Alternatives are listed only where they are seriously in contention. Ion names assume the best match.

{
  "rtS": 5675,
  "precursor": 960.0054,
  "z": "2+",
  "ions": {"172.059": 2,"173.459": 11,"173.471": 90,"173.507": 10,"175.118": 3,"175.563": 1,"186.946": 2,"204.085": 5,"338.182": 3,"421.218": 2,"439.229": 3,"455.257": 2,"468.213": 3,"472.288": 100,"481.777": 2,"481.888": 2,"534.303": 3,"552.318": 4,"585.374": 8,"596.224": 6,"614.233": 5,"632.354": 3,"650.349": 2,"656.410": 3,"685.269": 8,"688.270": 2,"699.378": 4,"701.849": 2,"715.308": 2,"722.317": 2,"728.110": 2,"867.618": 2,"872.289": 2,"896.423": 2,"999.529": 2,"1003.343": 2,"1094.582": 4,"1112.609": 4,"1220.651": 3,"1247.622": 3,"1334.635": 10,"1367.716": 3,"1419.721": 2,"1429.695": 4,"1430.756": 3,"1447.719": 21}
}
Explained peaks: {"y(4)": 472.288, "b(13)": 1447.719, "b(12)": 1334.635, "y(5)": 585.374, "b(10)": 1112.609, "b(13)-18": 1429.695, "b(6)": 699.378, "b(5)": 552.318, "b(10)-18": 1094.582, "y(6)": 656.410, "y(11)": 1220.651, "b(4)": 439.229, "y(12)": 1367.716, "b(5)-18": 534.303, "y(1)": 175.118, "b(3)": 338.182, "b(9)": 999.529, "a(13)": 1419.721, "y(4)-17": 455.257, "b(4)-18": 421.218}
Peptide: SIHTLFGDKLC[Trioxidation]AIPSLR (0.90)
PTMs: trioxidation on C11
Formula: C84H139N23O26S
Monoisotopic mass: 1917.9982 Da
Share of listed intensity explained: 52%
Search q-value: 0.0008
Measured neutral mass: 1917.996 Da

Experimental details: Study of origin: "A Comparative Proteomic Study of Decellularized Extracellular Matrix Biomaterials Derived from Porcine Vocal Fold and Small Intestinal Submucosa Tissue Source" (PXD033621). organism=Sus scrofa. The peptides result from digestion with trypsin. What were the spectra measured on? Orbitrap Fusion.